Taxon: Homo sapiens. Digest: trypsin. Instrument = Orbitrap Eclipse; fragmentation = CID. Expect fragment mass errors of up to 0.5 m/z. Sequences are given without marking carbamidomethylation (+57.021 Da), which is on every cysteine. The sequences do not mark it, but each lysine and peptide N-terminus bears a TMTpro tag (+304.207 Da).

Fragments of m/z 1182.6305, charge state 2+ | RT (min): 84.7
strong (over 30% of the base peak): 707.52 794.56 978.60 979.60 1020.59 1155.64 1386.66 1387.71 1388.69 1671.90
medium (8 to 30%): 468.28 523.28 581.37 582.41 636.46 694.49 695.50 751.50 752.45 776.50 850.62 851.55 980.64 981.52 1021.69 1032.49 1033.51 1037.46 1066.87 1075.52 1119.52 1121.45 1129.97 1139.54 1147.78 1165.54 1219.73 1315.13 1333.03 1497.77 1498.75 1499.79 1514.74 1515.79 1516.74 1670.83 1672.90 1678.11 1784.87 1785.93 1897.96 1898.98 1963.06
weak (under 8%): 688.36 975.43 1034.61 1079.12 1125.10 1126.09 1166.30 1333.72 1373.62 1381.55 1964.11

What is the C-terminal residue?
It is arginine (R).

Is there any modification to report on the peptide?
No modification to report.

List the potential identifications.
YLLGVQPAWGSAEAVDIDR
Confidence in the match: almost certain

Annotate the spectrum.
1386.66 = y13, 978.60 = b6, 850.62 = b5, 694.49 = b3, 636.46 = y12-H2O(2+), 751.50 = b4, 851.55 = b5 M+1, 581.37 = b2, 468.28 = b1, 752.45 = b4 M+1, 1075.52 = b7, 695.50 = b3 M+1, 1032.49 = y10, 1497.77 = y14-NH3, 1670.83 = y16, 1514.74 = y14, 975.43 = y9, 688.36 = y6

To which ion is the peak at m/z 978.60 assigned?
m/z 978.60: b6, the first 6 residues (YLLGVQ), charge 1+.

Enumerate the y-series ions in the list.
y6, y9, y10, y13, y14 and y16.

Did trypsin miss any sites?
None were missed.